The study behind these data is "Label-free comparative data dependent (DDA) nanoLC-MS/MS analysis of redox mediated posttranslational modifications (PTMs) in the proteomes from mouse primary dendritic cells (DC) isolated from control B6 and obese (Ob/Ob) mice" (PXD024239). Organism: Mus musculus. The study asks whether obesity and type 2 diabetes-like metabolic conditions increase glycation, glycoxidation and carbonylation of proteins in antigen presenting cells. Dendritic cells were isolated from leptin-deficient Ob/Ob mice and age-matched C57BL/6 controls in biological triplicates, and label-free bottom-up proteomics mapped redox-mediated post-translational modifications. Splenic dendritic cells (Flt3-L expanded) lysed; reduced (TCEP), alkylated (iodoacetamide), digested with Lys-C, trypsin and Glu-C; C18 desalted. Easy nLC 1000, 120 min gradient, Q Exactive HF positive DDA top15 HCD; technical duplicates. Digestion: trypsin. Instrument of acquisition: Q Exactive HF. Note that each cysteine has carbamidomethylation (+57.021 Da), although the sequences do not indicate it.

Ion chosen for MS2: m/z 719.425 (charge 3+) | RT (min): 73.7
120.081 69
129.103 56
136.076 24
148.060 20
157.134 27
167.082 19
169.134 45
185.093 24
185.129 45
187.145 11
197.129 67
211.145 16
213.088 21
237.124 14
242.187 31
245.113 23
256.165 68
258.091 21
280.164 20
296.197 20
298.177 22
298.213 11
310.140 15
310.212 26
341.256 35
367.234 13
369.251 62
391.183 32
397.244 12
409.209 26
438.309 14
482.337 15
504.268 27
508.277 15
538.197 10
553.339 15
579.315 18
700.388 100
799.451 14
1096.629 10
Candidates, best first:
  LAAIIPDPVVAPSIVPVLKDE - confident
Modifications: none | Formula: C101H170N22O29 | Calculated mass: 2155.2504 Da | Explained intensity: 60% | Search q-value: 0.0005 | Peptide ends: one end was not made by the enzyme
Peak identities: y1 148.060 | a2 157.134 | b2 185.129 | b3 256.165 | int. PSI-H2O 280.164 | int. PVV 296.197 | int. PSI 298.177 | int. AII 298.213 | int. PDP 310.140 | int. IVP 310.212 | a4 341.256 | int. PVVA 367.234 | b4 369.251 | y3 391.183 | int. PSIV 397.244 | int. PDPV 409.209 | int. PVLK 438.309 | b5 482.337 | y4 504.268 | int. PDPVV 508.277 | int. PVLKD 553.339 | int. PDPVVA 579.315 | y6 700.388 | y7 799.451 | y10 1096.629